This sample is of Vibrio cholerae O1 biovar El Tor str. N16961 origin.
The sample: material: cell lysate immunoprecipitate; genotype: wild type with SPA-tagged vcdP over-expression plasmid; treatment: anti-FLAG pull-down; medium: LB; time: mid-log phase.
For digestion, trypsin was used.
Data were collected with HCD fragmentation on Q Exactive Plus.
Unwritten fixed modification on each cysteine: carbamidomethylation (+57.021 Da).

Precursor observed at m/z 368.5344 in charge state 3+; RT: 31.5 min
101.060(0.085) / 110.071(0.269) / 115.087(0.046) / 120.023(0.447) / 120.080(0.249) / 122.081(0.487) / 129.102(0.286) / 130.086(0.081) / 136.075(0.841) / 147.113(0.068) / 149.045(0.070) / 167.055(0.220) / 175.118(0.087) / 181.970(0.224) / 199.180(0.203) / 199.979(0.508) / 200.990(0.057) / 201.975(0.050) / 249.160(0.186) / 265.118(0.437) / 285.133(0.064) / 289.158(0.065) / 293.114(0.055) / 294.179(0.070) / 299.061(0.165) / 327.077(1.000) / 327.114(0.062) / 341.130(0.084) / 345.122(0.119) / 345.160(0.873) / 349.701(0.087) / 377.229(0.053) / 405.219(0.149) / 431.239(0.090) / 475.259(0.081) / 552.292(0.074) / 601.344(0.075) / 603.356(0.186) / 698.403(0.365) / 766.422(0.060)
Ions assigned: y1 (147.11); y2 (294.18); y3 (431.24); y5 (601.34); y6 (698.40); y6++ (349.70); y1-H2O (129.10); y1-NH3 (130.09); y7-H2O++ (405.22); a2 (249.16); int PGLHF (552.29); imm(H) (110.07); imm(F) (120.08); imm(Y) (136.08)
Candidate sequences:
* IYEPGLHFK	0.98
Modifications: none | Elemental formula: C54H78N12O13 | Share of listed intensity explained: 33% | Observed mass: 1102.581 Da | Order not fixed by the main ion series: I1-E3, G5-L6